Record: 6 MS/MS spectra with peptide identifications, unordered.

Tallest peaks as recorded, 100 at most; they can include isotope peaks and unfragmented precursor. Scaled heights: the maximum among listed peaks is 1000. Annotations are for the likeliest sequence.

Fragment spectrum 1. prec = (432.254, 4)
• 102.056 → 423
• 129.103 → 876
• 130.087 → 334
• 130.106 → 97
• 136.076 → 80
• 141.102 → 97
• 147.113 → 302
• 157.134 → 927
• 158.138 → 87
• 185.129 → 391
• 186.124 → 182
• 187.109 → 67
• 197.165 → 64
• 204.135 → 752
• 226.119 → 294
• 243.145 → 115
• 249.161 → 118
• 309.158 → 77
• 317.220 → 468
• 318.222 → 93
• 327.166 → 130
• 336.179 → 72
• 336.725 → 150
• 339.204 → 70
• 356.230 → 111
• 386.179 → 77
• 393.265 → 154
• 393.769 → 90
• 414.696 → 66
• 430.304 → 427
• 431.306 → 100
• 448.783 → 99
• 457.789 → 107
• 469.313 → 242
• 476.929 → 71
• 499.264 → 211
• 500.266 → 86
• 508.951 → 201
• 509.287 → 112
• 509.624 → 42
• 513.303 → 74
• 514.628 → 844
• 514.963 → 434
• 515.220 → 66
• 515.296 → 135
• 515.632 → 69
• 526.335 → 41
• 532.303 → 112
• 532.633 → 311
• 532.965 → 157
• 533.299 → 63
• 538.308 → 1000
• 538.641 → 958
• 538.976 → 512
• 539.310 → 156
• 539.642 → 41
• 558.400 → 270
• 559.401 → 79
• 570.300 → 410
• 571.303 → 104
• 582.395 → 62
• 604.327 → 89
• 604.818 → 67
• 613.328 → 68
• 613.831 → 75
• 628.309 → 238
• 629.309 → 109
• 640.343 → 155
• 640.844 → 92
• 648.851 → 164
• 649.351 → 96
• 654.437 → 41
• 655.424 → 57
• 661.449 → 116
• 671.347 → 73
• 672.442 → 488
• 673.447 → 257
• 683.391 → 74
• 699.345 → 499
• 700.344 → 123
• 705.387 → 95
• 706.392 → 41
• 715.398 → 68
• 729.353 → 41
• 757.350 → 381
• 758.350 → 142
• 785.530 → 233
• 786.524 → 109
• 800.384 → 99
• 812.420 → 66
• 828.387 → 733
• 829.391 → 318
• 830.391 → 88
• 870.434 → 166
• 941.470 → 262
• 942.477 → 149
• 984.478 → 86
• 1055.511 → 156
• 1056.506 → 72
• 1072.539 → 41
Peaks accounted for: y1 +K 147.113 | y2 +G 204.135 | y3 +L 317.220 | y4 +L 430.304 | y5 +K 558.400 | y6 +N 672.442 | y6 2+ 336.725 | y7 +L 785.530 | y7 2+ 393.265 | y8 2+ +E 457.789 | y12 3+ 476.929 | y13 3+ +I 514.628 | y14 3+ +A 538.308 | b2 +LA 185.129 | b6 683.391 | b8 +EE 941.470 | b11 2+ +LNK 648.851 | b12 2+ +L 705.387 | y1-H2O 129.103 | y1-NH3 130.087 | y2-H2O 186.124 | y2-NH3 187.109 | y8-H2O 2+ 448.783 | y9-H2O 2+ 513.303 | b11-NH3 2+ 640.343 | a2 157.134 | int NK 243.145 | int LNK 356.230 | int RND 386.179 | int LNKL 469.313 | int IRND 499.264 | int RNDE 515.220 | immonium E 102.056 | y1-H2O isotope 130.106 | a2 isotope 158.138 | y3 isotope 318.222 | y7 2+ isotope 393.769 | y4 isotope 431.306 | int IRND isotope 500.266 | y13 3+ isotope 514.963 | y13 3+ 2nd isotope 515.296 | y13 3+ 3rd isotope 515.632 | y14 3+ isotope 538.641 | y14 3+ 2nd isotope 538.976 | y14 3+ 3rd isotope 539.310 | y5 isotope 559.401 | b11-NH3 2+ isotope 640.844 | b11 2+ isotope 649.351 | y6 isotope 673.447 | b8 isotope 942.477
First choice: LAIRNDEELNKLLGK
Match probability: 99%
Mods: none; Monoisotopic mass: 1724.9785 Da

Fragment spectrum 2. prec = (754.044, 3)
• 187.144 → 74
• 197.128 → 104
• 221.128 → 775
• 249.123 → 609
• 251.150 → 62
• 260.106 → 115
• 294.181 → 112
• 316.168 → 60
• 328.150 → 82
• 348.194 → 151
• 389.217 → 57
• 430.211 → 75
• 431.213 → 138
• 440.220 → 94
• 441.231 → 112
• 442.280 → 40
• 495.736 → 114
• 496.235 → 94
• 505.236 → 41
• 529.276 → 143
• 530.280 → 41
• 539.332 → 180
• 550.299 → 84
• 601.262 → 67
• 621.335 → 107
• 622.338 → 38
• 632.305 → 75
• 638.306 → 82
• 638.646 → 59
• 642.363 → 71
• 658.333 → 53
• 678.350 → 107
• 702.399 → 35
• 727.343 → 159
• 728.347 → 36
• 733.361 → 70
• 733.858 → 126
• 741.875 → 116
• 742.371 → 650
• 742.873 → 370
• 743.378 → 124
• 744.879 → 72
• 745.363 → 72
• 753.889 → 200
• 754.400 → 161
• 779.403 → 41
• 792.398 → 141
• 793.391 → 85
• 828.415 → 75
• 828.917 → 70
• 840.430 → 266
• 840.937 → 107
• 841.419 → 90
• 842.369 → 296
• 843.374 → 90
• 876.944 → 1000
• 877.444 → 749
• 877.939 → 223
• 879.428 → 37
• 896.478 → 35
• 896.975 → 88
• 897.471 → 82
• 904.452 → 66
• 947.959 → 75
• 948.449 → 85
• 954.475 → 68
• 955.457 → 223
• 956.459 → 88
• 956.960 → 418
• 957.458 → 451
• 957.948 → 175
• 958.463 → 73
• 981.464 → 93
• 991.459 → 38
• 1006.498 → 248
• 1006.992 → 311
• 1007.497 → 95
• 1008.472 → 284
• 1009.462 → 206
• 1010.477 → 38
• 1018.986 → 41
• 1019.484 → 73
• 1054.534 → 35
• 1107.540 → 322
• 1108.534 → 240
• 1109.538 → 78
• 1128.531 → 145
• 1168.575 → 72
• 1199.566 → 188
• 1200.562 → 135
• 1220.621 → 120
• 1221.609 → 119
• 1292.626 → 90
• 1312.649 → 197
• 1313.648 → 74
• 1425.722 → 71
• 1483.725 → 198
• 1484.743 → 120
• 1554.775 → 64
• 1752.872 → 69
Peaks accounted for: y2 +FK 294.181 | y6 779.403 | y8 +SD 981.464 | y9 +F 1128.531 | y10 +A 1199.566 | y11 +I 1312.649 | y12 +I 1425.722 | y13 +E 1554.775 | y14 2+ +T 828.415 | y15 +P 1752.872 | y15 2+ 876.944 | y16 2+ +C[Carbamidomethyl] 956.960 | y16 3+ 638.306 | y17 2+ +V 1006.498 | b2 +TF 249.123 | b3 +V 348.194 | y16-H2O 2+ 947.959 | a2 221.128 | int PTE 328.150 | int PTEI 441.231 | y16 3+ isotope 638.646 | y14 2+ isotope 828.917 | y15 2+ isotope 877.444 | y15 2+ 2nd isotope 877.939 | y16 2+ isotope 957.458 | y17 2+ isotope 1006.992 | y17 2+ 2nd isotope 1007.497 | y10 isotope 1200.562 | y11 isotope 1313.648
First choice: TFVC[Carbamidomethyl]PTEIIAFSDRAEEFK
Match probability: 99%
Mods: carbamidomethylation on C4; Monoisotopic mass: 2259.0882 Da

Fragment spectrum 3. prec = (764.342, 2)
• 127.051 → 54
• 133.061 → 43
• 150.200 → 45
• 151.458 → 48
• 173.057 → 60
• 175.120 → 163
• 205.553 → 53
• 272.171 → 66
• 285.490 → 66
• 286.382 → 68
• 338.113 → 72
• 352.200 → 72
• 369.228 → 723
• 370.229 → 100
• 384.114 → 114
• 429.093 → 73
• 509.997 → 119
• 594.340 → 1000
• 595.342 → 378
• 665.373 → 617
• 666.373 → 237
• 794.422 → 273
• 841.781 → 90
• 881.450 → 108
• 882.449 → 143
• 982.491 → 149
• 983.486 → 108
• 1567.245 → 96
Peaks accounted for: y1 +R 175.120 | y2 +P 272.171 | y3 +P 369.228 | y5 +PQ 594.340 | y6 +A 665.373 | y7 +E 794.422 | y8 +S 881.450 | y9 +T 982.491 | b2 +GN[Deamidated] 173.057 | y3-NH3 352.200 | b5-H2O 384.114 | y3 isotope 370.229 | y5 isotope 595.342 | y6 isotope 666.373
First choice: GN[Deamidated]GDGGSTSEAPQPPR
Match probability: 99%
Mods: deamidation on N2; Monoisotopic mass: 1526.6597 Da

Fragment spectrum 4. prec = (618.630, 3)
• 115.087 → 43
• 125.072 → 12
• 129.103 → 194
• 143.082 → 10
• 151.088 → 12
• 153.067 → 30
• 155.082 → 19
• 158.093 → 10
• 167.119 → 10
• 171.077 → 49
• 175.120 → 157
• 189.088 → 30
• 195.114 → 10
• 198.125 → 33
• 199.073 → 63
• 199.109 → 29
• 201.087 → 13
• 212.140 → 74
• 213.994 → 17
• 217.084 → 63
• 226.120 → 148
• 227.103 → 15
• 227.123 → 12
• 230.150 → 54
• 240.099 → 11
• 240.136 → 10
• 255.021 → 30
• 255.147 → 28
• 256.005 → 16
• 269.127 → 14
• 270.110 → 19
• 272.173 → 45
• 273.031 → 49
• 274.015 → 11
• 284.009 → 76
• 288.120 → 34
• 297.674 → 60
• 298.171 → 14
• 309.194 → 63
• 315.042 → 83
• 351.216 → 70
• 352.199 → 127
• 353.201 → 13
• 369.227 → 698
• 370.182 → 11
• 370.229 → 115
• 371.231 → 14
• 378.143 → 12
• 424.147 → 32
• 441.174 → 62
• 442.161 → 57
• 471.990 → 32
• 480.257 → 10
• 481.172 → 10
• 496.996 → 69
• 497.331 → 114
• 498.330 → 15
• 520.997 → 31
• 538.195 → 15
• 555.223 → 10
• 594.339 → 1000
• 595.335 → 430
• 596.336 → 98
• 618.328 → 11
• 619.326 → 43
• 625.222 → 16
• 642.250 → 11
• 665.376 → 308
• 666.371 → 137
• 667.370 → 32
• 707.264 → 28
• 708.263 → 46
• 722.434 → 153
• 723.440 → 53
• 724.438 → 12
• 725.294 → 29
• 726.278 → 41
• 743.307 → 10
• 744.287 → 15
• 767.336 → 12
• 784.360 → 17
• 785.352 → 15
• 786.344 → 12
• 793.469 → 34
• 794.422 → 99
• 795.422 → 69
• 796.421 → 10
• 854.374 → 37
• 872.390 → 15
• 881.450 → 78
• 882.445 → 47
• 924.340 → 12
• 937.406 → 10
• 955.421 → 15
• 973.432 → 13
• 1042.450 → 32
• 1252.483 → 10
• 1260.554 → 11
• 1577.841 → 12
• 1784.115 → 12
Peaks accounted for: y1 +R 175.120 | y2 +P 272.173 | y3 +P 369.227 | y5 +PQ 594.339 | y5 2+ 297.674 | y6 +A 665.376 | y7 +E 794.422 | y8 +S 881.450 | b2 +KT 230.150 | b9 785.352 | b10 +S 872.390 | b11 +T 973.432 | b14 +SEA 1260.554 | y1-NH3 158.093 | y2-NH3 255.147 | y3-H2O 351.216 | y3-NH3 352.199 | y4-NH3 480.257 | b2-H2O 212.140 | b3-H2O 309.194 | b9-H2O 767.336 | b10-H2O 854.374 | b11-H2O 955.421 | b12-H2O 1042.450 | int PG 155.082 | int PP-CO 167.119 | int ST-H2O 171.077 | int ST 189.088 | int PP 195.114 | int PQ-CO 198.125 | int SE-H2O 199.073 | int TP 199.109 | int EA 201.087 | int SE 217.084 | int PQ 226.120 | int PGN[Deamidated] 270.110 | int SEA 288.120 | int PGN[Deamidated]GD 442.161 | int PQ isotope 227.123 | y3-NH3 isotope 353.201 | y3 isotope 370.229 | y3 2nd isotope 371.231 | y7 isotope 795.422 | y7 2nd isotope 796.421
First choice: KTPGN[Deamidated]GDGGSTSEAPQPPR
Match probability: 99%
Mods: deamidation on N5; Monoisotopic mass: 1852.8551 Da

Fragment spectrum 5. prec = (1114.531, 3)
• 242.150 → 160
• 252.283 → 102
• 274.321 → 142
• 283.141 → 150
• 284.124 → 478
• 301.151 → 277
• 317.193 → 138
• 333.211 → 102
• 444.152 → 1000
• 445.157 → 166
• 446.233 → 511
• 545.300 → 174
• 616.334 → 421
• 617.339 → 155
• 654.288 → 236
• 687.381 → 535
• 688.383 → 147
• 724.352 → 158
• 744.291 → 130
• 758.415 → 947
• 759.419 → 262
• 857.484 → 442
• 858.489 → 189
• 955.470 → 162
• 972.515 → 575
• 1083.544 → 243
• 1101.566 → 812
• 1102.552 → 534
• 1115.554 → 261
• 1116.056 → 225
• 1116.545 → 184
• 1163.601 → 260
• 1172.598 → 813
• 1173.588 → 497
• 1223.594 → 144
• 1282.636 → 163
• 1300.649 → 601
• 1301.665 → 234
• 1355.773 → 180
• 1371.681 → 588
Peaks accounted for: y3 +AAR 317.193 | y4 +E 446.233 | y5 +V 545.300 | y6 +A 616.334 | y7 +A 687.381 | y8 +A 758.415 | y9 +V 857.484 | y10 +D 972.515 | y11 +E 1101.566 | y12 +A 1172.598 | y13 +Q 1300.649 | y14 +A 1371.681 | y10-NH3 955.470 | y11-H2O 1083.544 | y13-H2O 1282.636 | int LQ 242.150 | y6 isotope 617.339 | y7 isotope 688.383 | y8 isotope 759.419 | y9 isotope 858.489
First choice: SVPC[Carbamidomethyl]QDPITGENLASC[Carbamidomethyl]LQAQAEDVAAAVEAAR
Match probability: 90%
Mods: carbamidomethylation on C4 and carbamidomethylation on C16; Monoisotopic mass: 3340.5664 Da

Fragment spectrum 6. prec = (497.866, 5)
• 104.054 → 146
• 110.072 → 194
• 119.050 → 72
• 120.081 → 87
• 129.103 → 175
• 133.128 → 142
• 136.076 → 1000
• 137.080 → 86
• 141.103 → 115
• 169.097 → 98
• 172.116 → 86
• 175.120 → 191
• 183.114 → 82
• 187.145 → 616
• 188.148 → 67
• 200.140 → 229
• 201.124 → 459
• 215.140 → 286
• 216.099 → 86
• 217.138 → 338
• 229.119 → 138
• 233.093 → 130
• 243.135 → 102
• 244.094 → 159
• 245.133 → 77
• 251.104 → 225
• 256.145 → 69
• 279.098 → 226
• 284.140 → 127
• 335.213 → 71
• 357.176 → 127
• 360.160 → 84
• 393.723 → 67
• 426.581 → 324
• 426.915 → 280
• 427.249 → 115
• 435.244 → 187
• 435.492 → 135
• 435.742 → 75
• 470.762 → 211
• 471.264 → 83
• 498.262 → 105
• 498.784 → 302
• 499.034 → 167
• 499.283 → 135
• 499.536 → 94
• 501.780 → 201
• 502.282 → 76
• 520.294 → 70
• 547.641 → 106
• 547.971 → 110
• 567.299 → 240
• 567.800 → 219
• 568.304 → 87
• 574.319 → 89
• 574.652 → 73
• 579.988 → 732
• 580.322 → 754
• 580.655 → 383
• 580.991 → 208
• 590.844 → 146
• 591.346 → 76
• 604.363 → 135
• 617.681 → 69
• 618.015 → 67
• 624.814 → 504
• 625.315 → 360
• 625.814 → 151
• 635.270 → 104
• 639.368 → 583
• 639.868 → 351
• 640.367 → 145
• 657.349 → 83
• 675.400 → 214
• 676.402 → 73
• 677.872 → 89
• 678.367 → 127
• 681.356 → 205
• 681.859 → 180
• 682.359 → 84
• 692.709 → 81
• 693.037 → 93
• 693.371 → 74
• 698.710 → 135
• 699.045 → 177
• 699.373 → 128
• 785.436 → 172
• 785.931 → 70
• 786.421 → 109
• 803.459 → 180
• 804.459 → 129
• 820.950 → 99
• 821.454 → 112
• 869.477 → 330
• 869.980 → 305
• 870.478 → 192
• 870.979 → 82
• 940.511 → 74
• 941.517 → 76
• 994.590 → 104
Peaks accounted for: y1 +R 175.120 | y5 604.363 | y6 +A 675.400 | y7 +Q 803.459 | y8 +H 940.511 | y8 2+ 470.762 | y9 2+ +V 520.294 | y12 2+ +DSI 677.872 | y14 2+ +SK 785.436 | y15 2+ +A 820.950 | y15 3+ 547.641 | y16 2+ +P 869.477 | y16 3+ 579.988 | y17 3+ +L 617.681 | y19 3+ +EN 698.710 | b2 +YD 279.098 | b5 +LEN 635.270 | y3-NH3 2+ 200.140 | y7-NH3 2+ 393.723 | a2 251.104 | int LEN 357.176 | immonium M 104.054 | immonium H 110.072 | immonium Y 136.076 | immonium Y isotope 137.080 | y8 2+ isotope 471.264 | y15 3+ isotope 547.971 | y16 3+ isotope 580.322 | y16 3+ 2nd isotope 580.655 | y16 3+ 3rd isotope 580.991 | y17 3+ isotope 618.015 | y6 isotope 676.402 | y12 2+ isotope 678.367 | y19 3+ isotope 699.045 | y19 3+ 2nd isotope 699.373 | y14 2+ isotope 785.931 | y7 isotope 804.459 | y15 2+ isotope 821.454 | y16 2+ isotope 869.980 | y16 2+ 2nd isotope 870.478 | y16 2+ 3rd isotope 870.979 | y8 isotope 941.517
First choice: YDLENLPASKDSIVHQAGMLKR
Match probability: 99%
Mods: none; Monoisotopic mass: 2484.2795 Da

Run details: The sample was taken from Homo sapiens. The peptide ions were fragmented by HCD.